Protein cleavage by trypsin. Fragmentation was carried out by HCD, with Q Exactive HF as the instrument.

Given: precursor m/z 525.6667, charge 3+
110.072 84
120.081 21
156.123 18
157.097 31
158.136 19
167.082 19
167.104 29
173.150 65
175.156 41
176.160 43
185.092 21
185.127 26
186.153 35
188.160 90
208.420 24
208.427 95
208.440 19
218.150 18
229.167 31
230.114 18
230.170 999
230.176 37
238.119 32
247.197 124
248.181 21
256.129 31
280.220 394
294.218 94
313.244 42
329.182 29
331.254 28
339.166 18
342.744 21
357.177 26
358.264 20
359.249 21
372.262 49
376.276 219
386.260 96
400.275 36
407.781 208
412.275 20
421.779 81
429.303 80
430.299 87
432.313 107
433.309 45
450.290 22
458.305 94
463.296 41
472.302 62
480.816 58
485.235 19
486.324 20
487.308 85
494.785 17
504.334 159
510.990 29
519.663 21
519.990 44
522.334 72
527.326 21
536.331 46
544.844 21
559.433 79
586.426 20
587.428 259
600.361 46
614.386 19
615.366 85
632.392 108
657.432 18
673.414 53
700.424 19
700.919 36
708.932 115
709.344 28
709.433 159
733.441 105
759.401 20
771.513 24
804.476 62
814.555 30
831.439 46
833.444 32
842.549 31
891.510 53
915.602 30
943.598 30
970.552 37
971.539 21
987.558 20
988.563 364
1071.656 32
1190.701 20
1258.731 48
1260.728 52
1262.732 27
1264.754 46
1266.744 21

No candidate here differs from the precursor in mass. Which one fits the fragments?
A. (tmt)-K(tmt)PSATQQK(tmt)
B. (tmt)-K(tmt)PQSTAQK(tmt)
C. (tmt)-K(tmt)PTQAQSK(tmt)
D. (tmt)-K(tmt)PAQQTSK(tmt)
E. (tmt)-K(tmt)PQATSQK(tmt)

A
The b and y ion matches total 20 for A, 12 for B, 8 for C, 8 for D and 11 for E.

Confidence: 0.99
Peaks accounted for: {"230.170": "cleaved tag", "238.119": "int. PSA-H2O", "256.129": "int. PSA", "294.218": "b1++", "342.744": "b2++", "357.177": "int. PSAT", "358.264": "y1-H2O+", "359.249": "y1-NH3+", "376.276": "y1+", "386.260": "b3++", "421.779": "b4++", "463.296": "b5-H2O++", "472.302": "b5++", "485.235": "int. PSATQ", "486.324": "y2-H2O+", "487.308": "y2-NH3+", "494.785": "y7++", "504.334": "y2+", "519.663": "parent-H2O+++", "519.990": "parent-NH3+++", "527.326": "b6-H2O++", "536.331": "b6++", "559.433": "a1+", "587.428": "b1+", "600.361": "b7++", "614.386": "y3-H2O+", "615.366": "y3-NH3+", "632.392": "y3+", "733.441": "y4+", "771.513": "b3+", "804.476": "y5+", "814.555": "a4+", "842.549": "b4+", "891.510": "y6+", "915.602": "a5+", "943.598": "b5+", "970.552": "y7-H2O+", "971.539": "y7-NH3+", "988.563": "y7+", "1071.656": "b6+"}